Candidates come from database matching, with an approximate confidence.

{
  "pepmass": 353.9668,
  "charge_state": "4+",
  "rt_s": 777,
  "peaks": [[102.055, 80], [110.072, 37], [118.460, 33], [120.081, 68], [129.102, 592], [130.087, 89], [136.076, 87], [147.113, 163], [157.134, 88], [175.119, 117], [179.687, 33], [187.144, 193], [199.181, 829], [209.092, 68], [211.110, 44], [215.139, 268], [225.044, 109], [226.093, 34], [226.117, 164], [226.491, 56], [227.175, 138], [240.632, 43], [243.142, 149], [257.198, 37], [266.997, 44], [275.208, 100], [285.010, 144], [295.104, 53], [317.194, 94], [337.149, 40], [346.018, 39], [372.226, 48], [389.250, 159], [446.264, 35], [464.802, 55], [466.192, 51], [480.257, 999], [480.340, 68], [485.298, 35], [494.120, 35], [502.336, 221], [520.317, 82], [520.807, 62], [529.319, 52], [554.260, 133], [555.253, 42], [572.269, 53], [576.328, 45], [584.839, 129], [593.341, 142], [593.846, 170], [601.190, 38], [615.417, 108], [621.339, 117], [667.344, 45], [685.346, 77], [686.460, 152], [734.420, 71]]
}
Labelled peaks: 147.113 y1, 275.208 y2, 389.250 y3, 502.336 y4, 615.417 y5, 686.460 y6, 464.802 y8 2+, 529.319 y9 2+, 593.846 y10 2+, 227.175 b2, 129.102 y1-H2O, 130.087 y1-NH3, 257.198 y2-H2O, 372.226 y3-NH3, 520.317 y9-H2O 2+, 520.807 y9-NH3 2+, 584.839 y10-H2O 2+, 199.181 a2, 102.055 imm(E)
Matches:
1. LLEENKAILNKK 0.99
Molecular formula: C63H113N17O19 | Calculated monoisotopic mass: 1411.8399 Da | Precursor error: -1.3 ppm | Bond coverage: 9 of 11 | Protein match: DNA polymerase alpha-binding protein (CTF4, Q01454) | Protein positions: 786-797 | Precursor neutral mass: 1411.838 Da | Order not shown by the fragments: N5-K6

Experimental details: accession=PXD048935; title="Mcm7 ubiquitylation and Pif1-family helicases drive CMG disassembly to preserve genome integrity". organism=Saccharomyces cerevisiae. Conditions of this sample: strain: W303 background; material: cell extract immunoprecipitate; time: mid S-phase; extract: IgG immunoprecipitation, gel lane cut into 40 slices. For digestion, trypsin was used. The instrument in this experiment was Orbitrap Exploris 480.